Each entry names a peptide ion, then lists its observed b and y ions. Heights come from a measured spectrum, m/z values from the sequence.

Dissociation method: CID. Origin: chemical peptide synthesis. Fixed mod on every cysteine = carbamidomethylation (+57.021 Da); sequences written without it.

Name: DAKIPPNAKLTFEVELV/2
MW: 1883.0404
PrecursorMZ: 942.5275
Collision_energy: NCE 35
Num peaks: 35
315.166 6 b3
360.213 1 y3
428.250 40 b4
459.281 2 y4
468.269 5 b9(2+)
525.303 3 b5
539.313 8 y9(2+)
588.324 2 y5
622.356 2 b6
648.869 3 b12(2+)
680.380 5 y12(2+)
713.390 7 b13(2+)
728.906 40 y13(2+)
735.392 3 y6
736.399 2 b7
762.925 11 b14(2+)
785.448 100 y14(2+)
807.436 27 b8
827.446 50 b15(2+)
836.440 3 y7
849.495 8 y15(2+)
883.988 65 b16(2+)
885.014 51 y16(2+)
1048.615 3 b10
1077.619 3 y9
1148.656 2 y10
1149.663 3 b11
1262.699 2 y11
1296.731 5 b12
1359.752 3 y12
1425.774 4 b13
1456.805 69 y13
1524.842 4 b14
1569.889 4 y14
1653.885 2 b15

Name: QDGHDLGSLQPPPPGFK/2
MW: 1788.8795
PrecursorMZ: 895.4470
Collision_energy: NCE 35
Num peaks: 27
438.173 1 b4
448.255 4 y4
545.308 7 y5
553.200 1 b5
642.361 8 y6
666.284 8 b6
676.864 1 y13(2+)
720.349 1 b14(2+)
723.306 14 b7
739.414 100 y7
745.394 5 y14(2+)
748.860 2 b15(2+)
773.904 22 y15(2+)
810.338 3 b8
822.394 4 b16(2+)
831.418 8 y16(2+)
867.472 15 y8
923.422 6 b9
980.556 5 y9
1051.480 34 b10
1067.588 8 y10
1124.610 29 y11
1148.533 2 b11
1237.694 20 y12
1245.586 1 b12
1342.639 1 b13
1352.721 9 y13

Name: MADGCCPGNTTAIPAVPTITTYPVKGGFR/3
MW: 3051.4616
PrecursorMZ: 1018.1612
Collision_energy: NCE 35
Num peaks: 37
436.230 2 y4
535.164 2 b5
563.306 2 y10(2+)
564.325 1 y5
619.848 2 y11(2+)
670.372 3 y12(2+)
695.195 6 b6
718.898 59 y13(2+)
760.446 11 y7
768.433 7 y14(2+)
792.247 1 b7
803.951 2 y15(2+)
849.269 1 b8
852.478 100 y16(2+)
909.020 13 y17(2+)
923.510 6 y8
944.538 13 y18(2+)
963.312 4 b9
995.062 17 y19(2+)
1024.557 3 y9
1045.586 15 y20(2+)
1064.359 3 b10
1102.607 5 y21(2+)
1125.605 8 y10
1131.118 5 y22(2+)
1165.407 2 b11
1179.644 92 y23(2+)
1236.444 4 b12
1238.689 2 y11
1259.660 20 y24(2+)
1339.737 3 y12
1349.528 16 b13
1436.790 21 y13
1439.682 2 b28(2+)
1517.618 1 b15
1616.687 8 b16
1703.948 7 y16

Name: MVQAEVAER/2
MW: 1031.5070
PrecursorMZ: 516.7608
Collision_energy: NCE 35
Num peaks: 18
175.119 7 y1
231.116 26 b2
302.158 1 y5(2+)
304.162 15 y2
359.175 32 b3
375.199 31 y3
401.706 86 y7(2+)
430.212 15 b4
451.241 14 y8(2+)
474.267 26 y4
559.254 15 b5
603.310 33 y5
658.323 15 b6
674.347 78 y6
729.360 12 b7
802.405 100 y7
858.403 6 b8
901.474 6 y8

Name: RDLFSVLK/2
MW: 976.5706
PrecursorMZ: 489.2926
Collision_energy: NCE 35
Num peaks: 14
147.113 12 y1
260.197 23 y2
272.135 6 b2
310.164 2 b5(2+)
359.265 4 y3
385.219 2 b3
446.297 5 y4
532.288 7 b4
593.366 2 y5
619.320 19 b5
706.450 6 y6
718.388 100 b6
821.477 3 y7
831.472 96 b7

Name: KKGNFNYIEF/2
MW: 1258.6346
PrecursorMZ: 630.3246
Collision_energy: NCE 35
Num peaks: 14
257.197 2 b2
295.129 5 y2
408.213 2 y3
426.722 2 b7(2+)
428.262 1 b4
483.264 10 b8(2+)
547.785 100 b9(2+)
571.276 1 y4
575.330 5 b5
689.373 6 b6
852.436 12 b7
965.520 52 b8
1094.563 6 b9
1131.547 2 y9

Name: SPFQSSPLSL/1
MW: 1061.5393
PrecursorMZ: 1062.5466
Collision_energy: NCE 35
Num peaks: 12
332.160 8 b3
429.271 54 y4
460.219 79 b4
516.303 23 y5
547.251 45 b5
603.335 8 y6
634.283 97 b6
731.393 30 y7
844.420 83 b8
878.462 52 y8
931.452 100 b9
975.515 8 y9